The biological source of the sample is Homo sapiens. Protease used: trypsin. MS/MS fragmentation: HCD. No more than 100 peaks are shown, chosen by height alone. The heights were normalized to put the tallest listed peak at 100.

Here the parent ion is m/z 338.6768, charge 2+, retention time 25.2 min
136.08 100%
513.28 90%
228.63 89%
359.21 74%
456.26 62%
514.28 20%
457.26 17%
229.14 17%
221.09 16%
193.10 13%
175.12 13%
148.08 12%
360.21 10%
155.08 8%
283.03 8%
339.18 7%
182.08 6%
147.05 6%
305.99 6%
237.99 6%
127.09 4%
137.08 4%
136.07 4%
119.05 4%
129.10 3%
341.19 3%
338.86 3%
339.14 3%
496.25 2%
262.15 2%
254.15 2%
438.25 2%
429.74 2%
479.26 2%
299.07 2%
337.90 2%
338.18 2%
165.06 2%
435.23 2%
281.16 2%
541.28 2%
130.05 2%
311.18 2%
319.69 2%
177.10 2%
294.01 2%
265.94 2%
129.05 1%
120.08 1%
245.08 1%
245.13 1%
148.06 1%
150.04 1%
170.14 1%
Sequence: YGPPSR
Estimated probability: 0.99
Also possible: none in contention
Modifications: none; Molecular formula: C30H45N9O9; Monoisotopic mass: 675.3340 Da; Share of listed intensity explained: 84%; Bonds covered: 5 of 5; Protein: Serine/arginine-rich splicing factor 1 (SRSF1, Q07955); Location: 112-117; Order taken from the database: none
Marked peaks: 127.09 int(GP-CO), 136.08 imm. Y, 137.08 imm. Y 13C, 155.08 int(GP), 175.12 y1, 193.10 a2, 221.09 b2, 228.63 y4++, 229.14 y4++ 13C, 245.13 y2-NH3, 262.15 y2, 341.19 y3-H2O, 359.21 y3, 360.21 y3 13C, 438.25 y4-H2O, 456.26 y4, 457.26 y4 13C, 496.25 y5-NH3, 513.28 y5, 514.28 y5 13C